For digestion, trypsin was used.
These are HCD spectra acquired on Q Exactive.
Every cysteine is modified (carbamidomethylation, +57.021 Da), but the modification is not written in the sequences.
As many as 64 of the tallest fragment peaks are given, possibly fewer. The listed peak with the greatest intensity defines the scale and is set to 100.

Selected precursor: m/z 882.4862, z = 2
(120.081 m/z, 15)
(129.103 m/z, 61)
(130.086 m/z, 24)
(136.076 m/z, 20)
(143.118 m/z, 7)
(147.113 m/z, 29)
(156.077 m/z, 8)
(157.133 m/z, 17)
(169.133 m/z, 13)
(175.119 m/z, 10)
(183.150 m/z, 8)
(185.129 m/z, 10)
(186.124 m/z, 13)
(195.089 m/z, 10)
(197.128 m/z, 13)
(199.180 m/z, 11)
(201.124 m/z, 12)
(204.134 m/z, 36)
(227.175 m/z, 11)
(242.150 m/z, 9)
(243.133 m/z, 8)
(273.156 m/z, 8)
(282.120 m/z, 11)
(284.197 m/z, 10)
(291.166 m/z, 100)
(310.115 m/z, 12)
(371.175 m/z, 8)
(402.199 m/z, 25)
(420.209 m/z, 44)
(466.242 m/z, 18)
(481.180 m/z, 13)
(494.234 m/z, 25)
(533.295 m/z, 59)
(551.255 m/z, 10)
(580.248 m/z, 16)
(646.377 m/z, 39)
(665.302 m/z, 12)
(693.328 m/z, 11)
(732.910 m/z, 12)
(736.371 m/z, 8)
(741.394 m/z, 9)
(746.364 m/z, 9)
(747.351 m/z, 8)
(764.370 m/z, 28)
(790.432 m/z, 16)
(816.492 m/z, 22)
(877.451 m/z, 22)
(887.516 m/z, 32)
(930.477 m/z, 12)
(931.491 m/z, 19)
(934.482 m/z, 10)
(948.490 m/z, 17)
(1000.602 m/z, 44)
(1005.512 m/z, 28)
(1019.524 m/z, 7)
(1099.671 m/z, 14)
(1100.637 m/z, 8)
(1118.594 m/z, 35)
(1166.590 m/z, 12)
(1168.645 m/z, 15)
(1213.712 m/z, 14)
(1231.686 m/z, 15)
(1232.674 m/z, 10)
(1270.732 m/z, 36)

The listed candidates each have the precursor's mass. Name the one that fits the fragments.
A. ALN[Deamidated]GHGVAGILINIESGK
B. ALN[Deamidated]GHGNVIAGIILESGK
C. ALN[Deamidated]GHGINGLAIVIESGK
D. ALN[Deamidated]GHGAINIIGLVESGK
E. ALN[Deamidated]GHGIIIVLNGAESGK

ALN[Deamidated]GHGNVIAGIILESGK (B).

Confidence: 99%
Explained peaks: 147.113 y1, 204.134 y2, 291.166 y3, 420.209 y4, 533.295 y5, 646.377 y6, 887.516 y9, 1000.602 y10, 1099.671 y11, 1213.712 y12, 1270.732 y13, 732.910 y15++, 790.432 y16++, 185.129 b2, 494.234 b5, 551.255 b6, 665.302 b7, 764.370 b8, 877.451 b9, 948.490 b10, 1005.512 b11, 1118.594 b12, 1231.686 b13, 129.103 y1-H2O, 130.086 y1-NH3, 186.124 y2-H2O, 273.156 y3-H2O, 402.199 y4-H2O, 746.364 b8-H2O, 930.477 b10-H2O, 157.133 a2, 466.242 a5, 736.371 a8, 195.089 int(GH), 199.180 int(II-CO), 227.175 int(II), 242.150 int(IAG), 243.133 int(LE), 284.197 int(VIA), 310.115 int(N[Deamidated]GH)